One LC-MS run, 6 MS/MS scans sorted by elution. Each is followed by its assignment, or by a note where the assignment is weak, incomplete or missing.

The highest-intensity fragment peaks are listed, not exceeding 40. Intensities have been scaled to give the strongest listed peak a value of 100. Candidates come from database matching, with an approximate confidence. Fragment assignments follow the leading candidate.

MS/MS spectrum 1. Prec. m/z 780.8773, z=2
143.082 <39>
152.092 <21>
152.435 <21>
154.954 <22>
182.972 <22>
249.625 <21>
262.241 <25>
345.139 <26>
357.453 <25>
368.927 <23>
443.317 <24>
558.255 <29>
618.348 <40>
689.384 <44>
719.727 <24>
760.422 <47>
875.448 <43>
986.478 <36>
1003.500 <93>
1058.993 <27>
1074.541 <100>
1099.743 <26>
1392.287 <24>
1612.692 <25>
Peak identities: y6 = 618.35, y7 = 689.38, y8 = 760.42, y9 = 875.45, y10 = 1003.50, y11 = 1074.54, b2 = 143.08, b6 = 558.26, y10-NH3 = 986.48, internal TDQ = 345.14
Hits:
1) AATDQAQN(+0.98)AAEAGITK: 0.90
Mods: deamidation on N8; Chemical formula: C63H105N19O27; Calculated monoisotopic mass: 1559.7427 Da; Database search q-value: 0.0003

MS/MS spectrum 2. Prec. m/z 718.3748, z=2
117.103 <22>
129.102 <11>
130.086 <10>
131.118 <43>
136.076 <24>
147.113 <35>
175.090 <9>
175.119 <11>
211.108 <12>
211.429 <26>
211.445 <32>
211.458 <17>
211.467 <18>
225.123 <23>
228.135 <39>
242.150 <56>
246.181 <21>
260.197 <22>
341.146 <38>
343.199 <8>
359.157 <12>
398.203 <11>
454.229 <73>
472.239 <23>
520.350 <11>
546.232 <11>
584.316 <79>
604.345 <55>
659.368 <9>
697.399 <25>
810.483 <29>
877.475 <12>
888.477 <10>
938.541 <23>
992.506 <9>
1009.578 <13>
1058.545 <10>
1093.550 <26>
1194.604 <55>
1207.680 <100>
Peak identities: y1 = 147.11, y2 = 260.20, y4 = 520.35, y7 = 877.48, y8 = 992.51, y9 = 1093.55, y10 = 1194.60, b2 = 242.15, b3 = 343.20, y1-H2O = 129.10, y1-NH3 = 130.09, b2-NH3 = 225.12
Hits:
1) IQTTDNQN(+0.98)FIIK: 0.50
2) IQTTDN(+0.98)QNFIIK: 0.45
3) IQTTDNQ(+0.98)NFIIK: 0.05
The site of the modification is ambiguous.

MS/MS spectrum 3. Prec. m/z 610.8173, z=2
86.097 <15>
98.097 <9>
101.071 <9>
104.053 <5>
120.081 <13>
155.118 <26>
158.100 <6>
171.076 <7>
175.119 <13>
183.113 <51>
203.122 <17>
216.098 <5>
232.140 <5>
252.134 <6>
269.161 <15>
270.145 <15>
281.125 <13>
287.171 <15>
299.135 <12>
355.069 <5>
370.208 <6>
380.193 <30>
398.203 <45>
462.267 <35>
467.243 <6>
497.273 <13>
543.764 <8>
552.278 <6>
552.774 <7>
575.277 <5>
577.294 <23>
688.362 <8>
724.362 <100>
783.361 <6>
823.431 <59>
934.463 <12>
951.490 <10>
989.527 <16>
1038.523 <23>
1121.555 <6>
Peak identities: y1 = 175.12, y4 = 462.27, y5 = 577.29, y6 = 724.36, y7 = 823.43, y8 = 951.49, y9 = 1038.52, b2 = 183.11, b3 = 270.15, b4 = 398.20, b5 = 497.27, y8-NH3 = 934.46, y8-H2O(2+) = 467.24, b3-H2O = 252.13, b4-H2O = 380.19, a1 = 98.10, a2 = 155.12, a4 = 370.21, internal SQ = 216.10, imm. L/I = 86.10, imm. Q = 101.07, imm. F = 120.08
Hits:
1) (+26.02)-VGSQVFDSSLR: 0.85
Mods: an acetaldehyde adduct on the N-terminus; Calculated monoisotopic mass: 1219.6197 Da; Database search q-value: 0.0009

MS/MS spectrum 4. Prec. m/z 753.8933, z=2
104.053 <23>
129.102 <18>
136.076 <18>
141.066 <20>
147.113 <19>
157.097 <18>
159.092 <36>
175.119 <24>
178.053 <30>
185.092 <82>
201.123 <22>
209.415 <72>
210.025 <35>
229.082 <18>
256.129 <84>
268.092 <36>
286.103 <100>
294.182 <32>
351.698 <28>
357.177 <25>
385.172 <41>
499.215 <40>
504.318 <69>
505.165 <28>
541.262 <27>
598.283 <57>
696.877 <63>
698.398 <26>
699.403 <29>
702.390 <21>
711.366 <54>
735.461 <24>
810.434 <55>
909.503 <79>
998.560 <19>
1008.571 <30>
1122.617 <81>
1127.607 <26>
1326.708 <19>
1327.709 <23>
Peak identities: y1 = 147.11, y5 = 541.26, y7 = 711.37, y8 = 810.43, y9 = 909.50, y10 = 1008.57, y11 = 1122.62, b2 = 229.08, b3 = 286.10, b4 = 385.17, b5 = 499.22, b6 = 598.28, y1-H2O = 129.10, b3-H2O = 268.09, a4 = 357.18, internal GV = 157.10, imm. Y = 136.08
Hits:
1) (+26.02)-DSGVNVVVGLYSGSK: 0.90
Mods: an acetaldehyde adduct on the N-terminus; Calculated monoisotopic mass: 1505.7726 Da; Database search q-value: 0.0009

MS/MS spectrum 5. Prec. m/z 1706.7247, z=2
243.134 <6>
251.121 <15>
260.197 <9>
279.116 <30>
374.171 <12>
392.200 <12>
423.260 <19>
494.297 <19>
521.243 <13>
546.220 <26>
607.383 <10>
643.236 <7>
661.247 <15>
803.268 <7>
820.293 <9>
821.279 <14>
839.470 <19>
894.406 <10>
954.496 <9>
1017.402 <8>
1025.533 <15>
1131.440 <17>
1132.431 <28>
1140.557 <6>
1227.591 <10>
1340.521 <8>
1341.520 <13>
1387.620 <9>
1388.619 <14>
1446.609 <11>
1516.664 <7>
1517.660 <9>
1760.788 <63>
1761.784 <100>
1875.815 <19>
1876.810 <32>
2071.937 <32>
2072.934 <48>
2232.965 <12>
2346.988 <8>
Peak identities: y2 = 260.20, y3 = 423.26, y4 = 494.30, y5 = 607.38, y7 = 839.47, y8 = 954.50, y9 = 1025.53, y10 = 1140.56, y11 = 1227.59, y12 = 1387.62, y13 = 1516.66, y15 = 1760.79, y16 = 1875.82, y18 = 2071.94, y20 = 2346.99, y25(2+) = 1446.61, b2 = 279.12, b3 = 392.20, b4 = 521.24, b7 = 894.41, b11 = 1341.52, a2 = 251.12, internal IE = 243.13, internal PEF = 374.17, internal PEFGD = 546.22, internal PEFGDN(+0.98) = 661.25, y12 iso1 = 1388.62, y13 iso1 = 1517.66, y15 iso1 = 1761.78, y16 iso1 = 1876.81, y18 iso1 = 2072.93
Hits:
1) MFIEPEFGDN(+0.98)C(+57.02)PVDPFEC(+57.02)SDADTMLAYLK: 0.70

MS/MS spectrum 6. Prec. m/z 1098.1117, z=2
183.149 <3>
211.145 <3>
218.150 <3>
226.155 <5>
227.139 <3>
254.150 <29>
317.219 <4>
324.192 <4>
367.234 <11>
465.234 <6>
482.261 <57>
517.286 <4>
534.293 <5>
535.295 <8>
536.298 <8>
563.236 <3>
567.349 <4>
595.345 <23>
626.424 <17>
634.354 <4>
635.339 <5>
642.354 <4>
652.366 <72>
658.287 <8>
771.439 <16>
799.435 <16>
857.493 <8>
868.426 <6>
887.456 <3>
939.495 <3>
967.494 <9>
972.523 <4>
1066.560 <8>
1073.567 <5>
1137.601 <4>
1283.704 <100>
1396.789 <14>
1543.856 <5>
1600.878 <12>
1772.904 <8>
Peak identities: y2 = 218.15, y3 = 317.22, y6 = 626.42, y8 = 857.49, y9 = 972.52, y10 = 1073.57, y12 = 1283.70, y12(2+) = 642.35, y13 = 1396.79, y14 = 1543.86, y15 = 1600.88, b2 = 254.15, b3 = 367.23, b4 = 482.26, b5 = 595.35, b6 = 652.37, b7 = 799.44, b4-NH3 = 465.23, b6-H2O = 634.35, b6-NH3 = 635.34, a2 = 226.16, a5 = 567.35, a7 = 771.44, internal IP-CO = 183.15, internal IP = 211.15, internal PLTDC(+57.02)A = 658.29
Hits:
1) (+26.02)-INLDLGFIPLTDC(+57.02)APLVVAK: 0.85
Mods: an acetaldehyde adduct on the N-terminus and carbamidomethylation on C13; Calculated monoisotopic mass: 2194.2072 Da; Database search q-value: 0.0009

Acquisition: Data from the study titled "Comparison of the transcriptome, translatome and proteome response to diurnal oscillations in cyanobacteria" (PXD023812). The sample was obtained from Synechocystis sp. PCC 6803 substr. GT-I. Experimental condition: strain: PCC 6803 substrain GT-I; material: cells; medium: BG-11; setting: turbidostat photobioreactor, artificial day-night light regime, 7% CO2. Proteins were proteolysed with trypsin. Mass spectrometer: Q Exactive HF. Fragmentation method: HCD.